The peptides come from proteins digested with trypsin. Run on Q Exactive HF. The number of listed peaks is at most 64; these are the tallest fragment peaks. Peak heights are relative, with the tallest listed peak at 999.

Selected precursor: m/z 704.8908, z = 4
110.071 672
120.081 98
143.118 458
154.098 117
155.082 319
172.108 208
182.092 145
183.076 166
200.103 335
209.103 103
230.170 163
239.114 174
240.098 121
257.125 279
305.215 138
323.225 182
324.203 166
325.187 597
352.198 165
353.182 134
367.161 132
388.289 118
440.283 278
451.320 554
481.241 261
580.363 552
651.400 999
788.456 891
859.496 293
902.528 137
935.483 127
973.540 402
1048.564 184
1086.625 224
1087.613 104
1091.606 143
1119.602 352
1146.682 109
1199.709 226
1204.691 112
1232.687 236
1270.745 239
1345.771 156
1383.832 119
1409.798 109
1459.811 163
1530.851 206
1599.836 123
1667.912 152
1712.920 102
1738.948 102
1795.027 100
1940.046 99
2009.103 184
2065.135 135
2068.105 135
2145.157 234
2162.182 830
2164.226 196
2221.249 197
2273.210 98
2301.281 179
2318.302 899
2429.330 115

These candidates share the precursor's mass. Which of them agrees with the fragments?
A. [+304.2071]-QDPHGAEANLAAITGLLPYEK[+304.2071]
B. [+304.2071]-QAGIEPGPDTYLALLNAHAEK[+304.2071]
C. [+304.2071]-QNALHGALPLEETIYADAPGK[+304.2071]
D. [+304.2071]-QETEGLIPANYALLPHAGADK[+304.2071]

B, that is, [+304.2071]-QAGIEPGPDTYLALLNAHAEK[+304.2071]. b and y ions that find a matching peak: 3 for A, 11 for B, 1 for C and 2 for D.

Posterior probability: 99%
Identified fragments: 110.071 -> imm(H) | 155.082 -> int(PG) | 209.103 -> int(AH) | 305.215 -> cleaved tag | 325.187 -> y6+++ | 367.161 -> int(PGPD) | 451.320 -> y1+ | 580.363 -> y2+ | 651.400 -> y3+ | 788.456 -> y4+ | 859.496 -> y5+ | 973.540 -> y6+ | 1086.625 -> y7+ | 1119.602 -> y18-H2O++ | 1199.709 -> y8+ | 1270.745 -> y9+ | 1383.832 -> y10+ | 1599.836 -> b13-H2O+ | 1712.920 -> b14-H2O+ | 1940.046 -> b16-H2O+